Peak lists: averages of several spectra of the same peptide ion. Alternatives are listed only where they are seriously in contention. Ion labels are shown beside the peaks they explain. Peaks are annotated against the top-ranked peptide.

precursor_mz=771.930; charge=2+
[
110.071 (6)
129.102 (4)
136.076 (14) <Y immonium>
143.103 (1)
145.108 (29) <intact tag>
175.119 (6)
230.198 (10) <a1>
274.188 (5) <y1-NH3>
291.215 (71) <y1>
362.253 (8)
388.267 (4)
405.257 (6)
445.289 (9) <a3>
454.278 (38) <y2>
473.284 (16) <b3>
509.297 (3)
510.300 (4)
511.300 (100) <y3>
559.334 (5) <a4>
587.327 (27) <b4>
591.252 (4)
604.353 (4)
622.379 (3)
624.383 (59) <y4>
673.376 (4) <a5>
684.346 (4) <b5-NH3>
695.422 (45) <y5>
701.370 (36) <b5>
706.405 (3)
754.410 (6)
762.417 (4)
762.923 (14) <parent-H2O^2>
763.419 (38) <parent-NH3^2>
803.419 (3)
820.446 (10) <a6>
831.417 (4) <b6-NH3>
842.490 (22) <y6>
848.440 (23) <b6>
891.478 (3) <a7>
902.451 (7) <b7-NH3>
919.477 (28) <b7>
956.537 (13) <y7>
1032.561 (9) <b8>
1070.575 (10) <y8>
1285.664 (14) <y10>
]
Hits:
1. [+144.1021]-LSQNNFALGYK[+144.1021]: 0.99
Chemical formula: C65[13C]6H111N17[15N]2O19
Theoretical neutral mass: 1541.8446 Da
Explained intensity: 91%

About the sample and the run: The specimen is from Plasmodium falciparum. The spectra were recorded with HCD fragmentation.